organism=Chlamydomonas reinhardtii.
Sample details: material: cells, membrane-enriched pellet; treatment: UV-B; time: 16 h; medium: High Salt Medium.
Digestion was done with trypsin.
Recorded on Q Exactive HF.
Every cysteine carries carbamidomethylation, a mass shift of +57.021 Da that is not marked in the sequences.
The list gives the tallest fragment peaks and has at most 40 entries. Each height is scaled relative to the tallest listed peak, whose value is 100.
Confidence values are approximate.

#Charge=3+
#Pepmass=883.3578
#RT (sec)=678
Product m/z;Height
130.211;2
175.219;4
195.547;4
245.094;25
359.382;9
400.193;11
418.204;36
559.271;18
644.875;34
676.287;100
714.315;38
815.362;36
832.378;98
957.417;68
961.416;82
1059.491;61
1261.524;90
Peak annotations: 418.20 y4 | 676.29 y6 +EE | 832.38 y8 +GV | 961.42 y9 +E | 1261.52 y13 | 400.19 b4 | 714.32 b7 +QAD
Top hit: GRADQADQDADEDGGGEEGVEEGGER
Confidence in the match: 90%
Chemical formula: C100H154N34O51 | Theoretical neutral mass: 2647.0502 Da | Mass error: +0.5 ppm | Intensity explained: 64% | Bond coverage: 7 of 25 | Source protein: PUM-HD domain-containing protein (CHLRE_12g528950v5, A0A2K3D4N6) | Organism: Chlamydomonas reinhardtii | Order taken from the database: G1-D4, Q5-D7, Q8-D13, G14-E17, G19-V20, G23-R26